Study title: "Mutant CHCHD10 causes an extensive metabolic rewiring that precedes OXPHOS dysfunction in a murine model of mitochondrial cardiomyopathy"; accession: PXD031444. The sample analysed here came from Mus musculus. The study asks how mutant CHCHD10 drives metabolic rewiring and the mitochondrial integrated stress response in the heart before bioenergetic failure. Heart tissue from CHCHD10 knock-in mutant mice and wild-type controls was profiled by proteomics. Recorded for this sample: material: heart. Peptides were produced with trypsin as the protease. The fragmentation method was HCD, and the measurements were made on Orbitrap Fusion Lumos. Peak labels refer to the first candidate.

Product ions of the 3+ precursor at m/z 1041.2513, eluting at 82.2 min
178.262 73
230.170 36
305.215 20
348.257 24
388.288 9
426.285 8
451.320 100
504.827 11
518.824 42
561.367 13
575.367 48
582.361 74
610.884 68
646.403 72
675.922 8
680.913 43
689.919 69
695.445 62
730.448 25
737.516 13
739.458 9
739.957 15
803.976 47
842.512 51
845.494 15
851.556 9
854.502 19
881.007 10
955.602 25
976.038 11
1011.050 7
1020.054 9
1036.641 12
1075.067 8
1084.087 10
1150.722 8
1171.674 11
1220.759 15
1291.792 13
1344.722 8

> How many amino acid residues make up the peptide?
A total of 21 residues.

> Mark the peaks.
305.215 = whole tag | 426.285 = b2^2 | 451.320 = y1 | 518.824 = b4^2 | 575.367 = b5^2 | 582.361 = y2 | 610.884 = b6^2 | 646.403 = b7^2 | 680.913 = b8-H2O^2 | 689.919 = b8^2 | 695.445 = y3 | 730.448 = b9-H2O^2 | 737.516 = b1 | 739.458 = b9^2 | 739.957 = b9^2 13C | 803.976 = b10^2 | 842.512 = y4 | 845.494 = b11-H2O^2 | 851.556 = b2 | 854.502 = b11^2 | 881.007 = b12-H2O^2 | 955.602 = y5 | 976.038 = b14^2 | 1011.050 = b15-NH3^2 | 1036.641 = b4 | 1075.067 = b16-H2O^2 | 1084.087 = b16^2 | 1171.674 = y7 | 1220.759 = b6 | 1291.792 = b7

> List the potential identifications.
(+304.21)-K(+304.21)NGQLAASVETAGDSELFLMK(+304.21) (99%)

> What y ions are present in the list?
y1, y2, y3, y4, y5 and y7.

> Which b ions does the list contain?
b1, b2, b4, b5, b6, b7, b8, b9, b10, b11, b14 and b16.